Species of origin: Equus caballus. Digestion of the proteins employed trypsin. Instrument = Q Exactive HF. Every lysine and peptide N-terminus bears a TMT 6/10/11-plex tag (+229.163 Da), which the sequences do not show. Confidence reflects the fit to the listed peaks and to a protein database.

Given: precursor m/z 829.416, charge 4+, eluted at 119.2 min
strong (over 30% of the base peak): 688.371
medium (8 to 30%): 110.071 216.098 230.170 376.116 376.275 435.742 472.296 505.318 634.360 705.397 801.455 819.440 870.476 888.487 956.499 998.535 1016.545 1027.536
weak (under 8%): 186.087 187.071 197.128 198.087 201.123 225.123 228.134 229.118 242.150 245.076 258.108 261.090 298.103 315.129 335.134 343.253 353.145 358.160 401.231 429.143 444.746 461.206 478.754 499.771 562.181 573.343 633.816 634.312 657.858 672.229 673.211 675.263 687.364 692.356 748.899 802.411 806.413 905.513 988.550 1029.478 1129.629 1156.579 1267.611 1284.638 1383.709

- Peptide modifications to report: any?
  No modification to report.

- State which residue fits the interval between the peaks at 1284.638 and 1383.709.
  Peak-to-peak difference 99.071; matches valine (V), residue mass 99.068.

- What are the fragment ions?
  y1 at 376.275; y2 at 505.318; y3 at 634.360; y4 at 705.397; y5 at 819.440; y6 at 956.499; y6^2 at 478.754; y7 at 1027.536; y8 at 1156.579; y9 at 1284.638; y10 at 1383.709; y10^2 at 692.356; y11^2 at 748.899; y12^2 at 806.413; y16^2 at 1029.478; b1 at 343.253; b2 at 472.296; b3 at 573.343; b4 at 688.371; b5 at 801.455; b6 at 888.487; b7 at 1016.545; b8 at 1129.629; y5-17 at 802.411; y9-17 at 1267.611; y9-18^2 at 633.816; y9-17^2 at 634.312; b6-18 at 870.476; b7-18 at 998.535; a7 at 988.550; QG internal at 186.087; GE internal at 187.071; SQ-18 internal at 198.087; IS internal at 201.123; SQ internal at 216.098; VQ internal at 228.134; DI internal at 229.118; QL internal at 242.150; ED internal at 245.076; QE internal at 258.108; EM internal at 261.090; QGE internal at 315.129; EDI internal at 358.160; MED internal at 376.116; immonium H at 110.071; intact tag at 230.170

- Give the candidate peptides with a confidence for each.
  1. LETDISQLQGEMEDIVQEAHNAEEK [99%]

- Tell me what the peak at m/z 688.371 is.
  m/z 688.371 is labelled b4, which refers to the first 4 residues (LETD), charge 1+.

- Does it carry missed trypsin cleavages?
  No site was missed.

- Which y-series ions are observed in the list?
  y1, y2, y3, y4, y5, y6, y7, y8, y9, y10, y11, y12 and y16.